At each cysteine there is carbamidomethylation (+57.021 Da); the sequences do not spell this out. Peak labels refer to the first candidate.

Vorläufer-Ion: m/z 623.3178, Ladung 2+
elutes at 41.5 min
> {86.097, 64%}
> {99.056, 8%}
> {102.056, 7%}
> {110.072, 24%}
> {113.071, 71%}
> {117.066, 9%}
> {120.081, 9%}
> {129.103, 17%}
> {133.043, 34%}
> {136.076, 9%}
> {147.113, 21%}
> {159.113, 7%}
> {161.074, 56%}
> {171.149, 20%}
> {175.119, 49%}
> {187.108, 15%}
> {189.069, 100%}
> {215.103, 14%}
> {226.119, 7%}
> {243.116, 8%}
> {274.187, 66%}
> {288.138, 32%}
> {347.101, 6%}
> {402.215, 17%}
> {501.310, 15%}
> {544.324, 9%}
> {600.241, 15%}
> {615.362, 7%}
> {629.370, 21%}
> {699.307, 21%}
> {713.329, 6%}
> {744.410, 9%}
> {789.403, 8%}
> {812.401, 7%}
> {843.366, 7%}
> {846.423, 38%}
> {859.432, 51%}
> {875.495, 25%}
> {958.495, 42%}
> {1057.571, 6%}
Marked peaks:
  147.11 y1
  544.32 y4
  615.36 y5
  744.41 y6
  859.43 y7
  958.50 y8
  1057.57 y9
  189.07 b2
  288.14 b3
  129.10 y1-H2O
  161.07 a2
  187.11 internal-VD-CO
  215.10 internal-VD
  86.10 imm. L/I
  102.06 imm. E
  110.07 imm. H
  120.08 imm. F
Proposed peptides:
1. GMVVDEAHFIK | high
Modified residues: none
Monoisotopic mass: 1244.6223 Da
Measured neutral mass: 1244.621 Da
Order not shown by the fragments: G1-M2, H8-I10

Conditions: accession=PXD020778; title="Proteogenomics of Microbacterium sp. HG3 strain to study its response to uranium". In terms of species, the sample is from Microbacterium sp. Experimental condition: strain: HG3. Proteins were cut into peptides with trypsin. The instrument in this experiment was Q Exactive HF.